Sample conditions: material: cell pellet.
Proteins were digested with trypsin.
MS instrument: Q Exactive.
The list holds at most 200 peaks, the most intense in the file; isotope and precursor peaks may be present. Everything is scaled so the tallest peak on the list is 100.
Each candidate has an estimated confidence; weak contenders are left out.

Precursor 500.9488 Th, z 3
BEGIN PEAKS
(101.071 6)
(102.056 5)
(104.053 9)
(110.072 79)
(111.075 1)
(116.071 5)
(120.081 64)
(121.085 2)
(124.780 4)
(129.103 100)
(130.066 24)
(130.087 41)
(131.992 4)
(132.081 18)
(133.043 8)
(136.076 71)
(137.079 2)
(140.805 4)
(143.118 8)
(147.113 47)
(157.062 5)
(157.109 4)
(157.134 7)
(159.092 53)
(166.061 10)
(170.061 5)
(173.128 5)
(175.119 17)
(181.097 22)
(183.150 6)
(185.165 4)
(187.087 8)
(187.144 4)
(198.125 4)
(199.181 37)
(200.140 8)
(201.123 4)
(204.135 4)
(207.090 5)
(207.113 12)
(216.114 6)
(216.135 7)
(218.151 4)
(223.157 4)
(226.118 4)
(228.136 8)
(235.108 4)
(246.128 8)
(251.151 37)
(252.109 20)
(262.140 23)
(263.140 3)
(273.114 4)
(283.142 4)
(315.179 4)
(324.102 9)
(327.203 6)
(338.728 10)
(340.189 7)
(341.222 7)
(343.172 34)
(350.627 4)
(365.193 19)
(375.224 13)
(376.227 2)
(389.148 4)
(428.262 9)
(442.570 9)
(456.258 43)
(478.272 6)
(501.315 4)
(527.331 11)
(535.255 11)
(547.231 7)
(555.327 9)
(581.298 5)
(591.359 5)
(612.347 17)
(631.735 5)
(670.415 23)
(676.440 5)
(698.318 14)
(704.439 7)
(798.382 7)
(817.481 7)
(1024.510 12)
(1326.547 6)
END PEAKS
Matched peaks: y1 +K at 147.113; y2 +D at 262.140; y3 +L at 375.224; y4 +C[Carbamidomethyl] at 535.255; y5 +Y at 698.318; y8 +NLV at 1024.510; y9 2+ +H at 581.298; b5 at 591.359; b6 +L at 704.439; y1-H2O at 129.103; y1-NH3 at 130.087; a2 at 199.181; internal NLV at 327.203; internal LHN at 365.193; internal C[Carbamidomethyl]LD at 389.148; immonium H at 110.072; immonium C(cam) at 133.043; immonium Y at 136.076; immonium H isotope at 111.075; immonium Y isotope at 137.079; y3 isotope at 376.227
Suggested sequence: ILLHNLVYC[Carbamidomethyl]LDK (99%)
Mods: carbamidomethylation on C9; Elemental formula: C69H113N17O18S; Monoisotopic mass: 1499.8170 Da; From protein: TPR repeat-containing protein TP_0095 (FUT82_03915, A0A0B7GRR9); Order not fixed by the main ion series: none
Another precursor seems to contribute: RGELVGWSSSKFPIELAK/4 at m/z 501.78, with y2 at 218.151; b3 at 343.172; b4 at 456.258; b5 at 555.327; b6 at 612.347; y6 at 670.415; y7 at 817.481